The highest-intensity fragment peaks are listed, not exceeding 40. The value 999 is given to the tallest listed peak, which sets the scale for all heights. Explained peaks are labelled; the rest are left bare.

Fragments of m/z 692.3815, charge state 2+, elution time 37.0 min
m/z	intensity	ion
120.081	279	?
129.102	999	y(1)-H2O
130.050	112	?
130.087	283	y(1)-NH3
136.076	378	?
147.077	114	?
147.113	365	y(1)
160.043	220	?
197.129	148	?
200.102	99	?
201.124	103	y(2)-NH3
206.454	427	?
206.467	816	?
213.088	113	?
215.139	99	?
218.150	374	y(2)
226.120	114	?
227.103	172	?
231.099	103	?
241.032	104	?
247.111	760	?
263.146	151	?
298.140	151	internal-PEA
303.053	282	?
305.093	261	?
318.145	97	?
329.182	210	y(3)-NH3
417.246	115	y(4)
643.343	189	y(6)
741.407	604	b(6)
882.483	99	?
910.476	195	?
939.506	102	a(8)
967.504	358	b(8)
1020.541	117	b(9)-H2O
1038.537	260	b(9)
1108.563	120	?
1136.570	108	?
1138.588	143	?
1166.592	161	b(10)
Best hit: (+42.01)-AMLRVQPEAQAK - strong, 90%
Mass error: +10.4 ppm
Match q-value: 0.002
Protein: Proteasome activator complex subunit 1 (PSME1, Q06323)
Residues: 2-13
Precursor neutral mass: 1382.748 Da

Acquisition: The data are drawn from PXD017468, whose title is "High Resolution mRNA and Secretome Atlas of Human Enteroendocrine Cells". Sample organism: Homo sapiens. Human gut organoids were induced to form enteroendocrine cells by transient NEUROG3 expression to map the hormones and peptides these cells secrete. Conditioned media from forskolin-stimulated organoids were split by a 10 kDa filter, and the endogenous peptide filtrate was analysed by LC-MS. Ileal enteroendocrine organoid secretomes are compared with control organoids in triplicate. Conditions of this sample: material: organoid conditioned medium; treatment: forskolin; dose: 10 µM; time: 24 h secretion after 5 days differentiation; extract: 10 kDa filtrate, endogenous peptides. Enzyme used for proteolysis: trypsin. Data were collected with HCD fragmentation on Q Exactive HF.